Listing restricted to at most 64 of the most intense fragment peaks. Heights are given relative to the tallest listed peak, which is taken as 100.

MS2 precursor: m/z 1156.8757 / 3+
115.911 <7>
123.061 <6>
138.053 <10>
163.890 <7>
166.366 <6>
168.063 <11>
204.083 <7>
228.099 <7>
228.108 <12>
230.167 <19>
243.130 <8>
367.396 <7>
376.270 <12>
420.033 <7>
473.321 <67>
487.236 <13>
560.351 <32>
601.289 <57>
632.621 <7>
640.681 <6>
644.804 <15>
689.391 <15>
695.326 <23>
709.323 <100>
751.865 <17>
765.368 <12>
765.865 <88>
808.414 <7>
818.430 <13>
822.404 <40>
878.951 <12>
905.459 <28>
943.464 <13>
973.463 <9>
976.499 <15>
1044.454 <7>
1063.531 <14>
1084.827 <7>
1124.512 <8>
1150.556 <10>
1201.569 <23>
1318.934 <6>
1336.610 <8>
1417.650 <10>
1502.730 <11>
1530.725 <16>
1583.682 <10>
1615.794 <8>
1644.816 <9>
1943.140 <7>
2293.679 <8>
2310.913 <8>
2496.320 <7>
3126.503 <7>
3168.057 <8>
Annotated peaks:
  230.167 intact tag
  243.130 internal EL
  376.270 y1
  473.321 y2
  487.236 b6++
  560.351 y3
  601.289 b8++
  644.804 b9++
  689.391 y4
  709.323 b10++
  765.865 b11++
  818.430 y5
  822.404 b12++
  878.951 b13++
  905.459 y6
  943.464 b14++
  973.463 b6
  976.499 y7
  1063.531 y8
  1124.512 b17++
  1150.556 y9
  1201.569 b8
  1336.610 y11
  1417.650 b10
  1502.730 a11
  1530.725 b11
  1583.682 y13
Proposed sequence: (tmt)-EEREAELDSELIIESC(cam)DASSASEESPK(tmt)
Conf.: 0.99
PTMs: a TMT 6/10/11-plex tag on the N-terminus, carbamidomethylation on C16 and a TMT 6/10/11-plex tag on K27; Precursor mass error: -13.0 ppm; From protein: Reticulon-1 (Rtn1, Q8K0T0); Measured neutral mass: 3467.605 Da

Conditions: The biological source of the sample is Mus musculus. The study tests whether sitagliptin, an antidiabetic drug, reduces L-dopa-induced dyskinesia in a mouse model of Parkinson's disease made by unilateral 6-OHDA lesion. Lesioned mice received L-dopa with vehicle or with sitagliptin for 11 days, and striatal proteomes were compared by TMT 11-plex labelling with high-pH fractionation. Experimental condition: run type: fraction series; material: striatum; mixed conditions: vehicle + L-dopa and sitagliptin + L-dopa; fraction: fraction 09. Protein cleavage by trypsin. Acquired on Orbitrap Exploris 240 with HCD.